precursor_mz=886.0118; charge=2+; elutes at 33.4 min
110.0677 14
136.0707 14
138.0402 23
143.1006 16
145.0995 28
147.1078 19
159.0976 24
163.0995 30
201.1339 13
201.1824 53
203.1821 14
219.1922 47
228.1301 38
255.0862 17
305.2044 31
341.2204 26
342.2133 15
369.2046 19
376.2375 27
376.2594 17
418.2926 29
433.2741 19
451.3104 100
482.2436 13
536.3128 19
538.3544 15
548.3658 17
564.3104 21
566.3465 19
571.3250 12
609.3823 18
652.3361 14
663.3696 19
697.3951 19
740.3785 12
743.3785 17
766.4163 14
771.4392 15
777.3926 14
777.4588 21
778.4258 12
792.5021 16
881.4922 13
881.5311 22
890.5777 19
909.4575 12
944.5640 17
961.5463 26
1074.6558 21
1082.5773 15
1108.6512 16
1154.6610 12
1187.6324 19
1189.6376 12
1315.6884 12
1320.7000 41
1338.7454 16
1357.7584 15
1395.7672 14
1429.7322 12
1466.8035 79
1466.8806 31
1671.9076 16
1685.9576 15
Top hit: [iTRAQ8plex]-AGMVNLALMDK[iTRAQ8plex]
Assignment confidence: secure, 99%
Precursor neutral mass: 1770.009 Da | Stretches of unproven order: N5-L6
Annotation: 451.3104 is y1; 1320.7000 is b10; 961.5463 is b7; 564.3104 is b3; 697.3951 is y3; 433.2741 is b2; 663.3696 is b4; 566.3465 is y2; 536.3128 is a3; 1338.7454 is y9; 1108.6512 is y7; 1395.7672 is y10; 881.4922 is y5

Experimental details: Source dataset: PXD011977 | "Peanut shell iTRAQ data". Material from Arachis hypogaea was analysed. Conditions of this sample: run type: fraction series; material: shell; extract: high-pH reversed-phase peptide fraction; itraq channels: mixed treatment conditions. Enzyme used for proteolysis: trypsin. Instrument of acquisition: TripleTOF 5600.